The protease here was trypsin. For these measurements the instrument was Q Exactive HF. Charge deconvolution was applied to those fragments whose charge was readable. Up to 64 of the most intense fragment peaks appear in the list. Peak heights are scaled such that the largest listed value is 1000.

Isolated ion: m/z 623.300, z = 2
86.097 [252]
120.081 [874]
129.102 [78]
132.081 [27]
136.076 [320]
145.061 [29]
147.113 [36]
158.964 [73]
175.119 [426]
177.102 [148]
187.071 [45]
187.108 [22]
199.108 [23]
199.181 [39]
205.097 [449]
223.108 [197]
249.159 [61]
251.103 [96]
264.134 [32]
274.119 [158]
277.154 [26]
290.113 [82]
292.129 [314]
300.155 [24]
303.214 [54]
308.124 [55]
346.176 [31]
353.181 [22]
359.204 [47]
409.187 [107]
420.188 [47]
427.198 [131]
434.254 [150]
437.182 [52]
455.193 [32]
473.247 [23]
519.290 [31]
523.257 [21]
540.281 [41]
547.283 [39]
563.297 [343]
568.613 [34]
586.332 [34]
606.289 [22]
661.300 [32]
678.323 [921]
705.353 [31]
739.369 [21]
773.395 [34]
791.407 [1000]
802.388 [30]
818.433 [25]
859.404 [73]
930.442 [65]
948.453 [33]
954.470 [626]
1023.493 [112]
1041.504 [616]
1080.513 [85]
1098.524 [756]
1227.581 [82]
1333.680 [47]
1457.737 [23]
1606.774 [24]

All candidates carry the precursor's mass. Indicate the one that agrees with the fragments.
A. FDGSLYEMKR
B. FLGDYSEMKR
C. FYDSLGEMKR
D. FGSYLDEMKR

D. Matched b and y fragment ions: 5 for A, 5 for B, 5 for C and 12 for D.

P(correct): 0.99
Peaks accounted for:
m/z 175.119: y1
m/z 303.214: y2
m/z 434.254: y3
m/z 563.297: y4
m/z 678.323: y5
m/z 791.407: y6
m/z 954.470: y7
m/z 1041.504: y8
m/z 1098.524: y9
m/z 205.097: b2
m/z 292.129: b3
m/z 455.193: b4
m/z 661.300: y5-NH3
m/z 773.395: y6-H2O
m/z 1023.493: y8-H2O
m/z 1080.513: y9-H2O
m/z 274.119: b3-H2O
m/z 437.182: b4-H2O
m/z 177.102: a2
m/z 264.134: a3
m/z 427.198: a4
m/z 145.061: int(GS)
m/z 223.108: int(SY-CO)
m/z 249.159: int(YL-CO)
m/z 251.103: int(SY)
m/z 277.154: int(YL)
m/z 290.113: int(GSY-H2O)
m/z 308.124: int(GSY)
m/z 86.097: imm(L/I)
m/z 120.081: imm(F)
m/z 136.076: imm(Y)